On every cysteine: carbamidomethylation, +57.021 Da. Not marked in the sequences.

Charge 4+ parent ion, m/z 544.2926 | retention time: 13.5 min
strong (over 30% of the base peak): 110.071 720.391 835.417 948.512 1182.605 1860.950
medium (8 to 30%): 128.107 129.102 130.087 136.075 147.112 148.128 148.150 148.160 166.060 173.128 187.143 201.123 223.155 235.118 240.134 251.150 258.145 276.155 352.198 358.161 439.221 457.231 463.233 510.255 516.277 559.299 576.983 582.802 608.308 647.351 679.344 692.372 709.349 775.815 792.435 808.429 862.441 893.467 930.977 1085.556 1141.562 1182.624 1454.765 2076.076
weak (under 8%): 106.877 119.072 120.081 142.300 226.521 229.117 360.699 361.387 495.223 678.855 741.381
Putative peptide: VTIHLEDLAPHLDPLAYEK
Probability: 0.99
Could also be: none in contention
Modified residues: none
Explained intensity: 67%
Bond coverage: 15 of 18
Residues whose order the peaks leave open: L5-E6, L8-A9, P14-L15
Assigned peaks: imm. H 110.071; y1-H2O 129.102; y1-NH3 130.087; imm. Y 136.075; y1 147.112; a2 173.128; b2 201.123; internal IH-CO 223.155; internal DL 229.117; internal PH 235.118; internal IH 251.150; y2-H2O 258.145; y2 276.155; internal TIH 352.198; internal LED 358.161; y6++ 360.699; y3 439.221; internal PHLD 463.233; internal HLED 495.223; y4 510.255; y10-H2O++ 582.802; y18+++ 692.372; y6 720.391; y13++ 741.381; b7 808.429; y7 835.417; y15++ 862.441; y16++ 930.977; y8 948.512; y9 1085.556; y10 1182.624; b13 1454.765; y16 1860.950

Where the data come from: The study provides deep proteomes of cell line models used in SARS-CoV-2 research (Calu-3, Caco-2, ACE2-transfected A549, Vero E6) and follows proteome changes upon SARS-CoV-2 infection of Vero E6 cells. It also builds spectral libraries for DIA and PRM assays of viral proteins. Sample details: material: cells. The sample was digested using trypsin. The mass spectrometer used for acquisition was Orbitrap Fusion Lumos.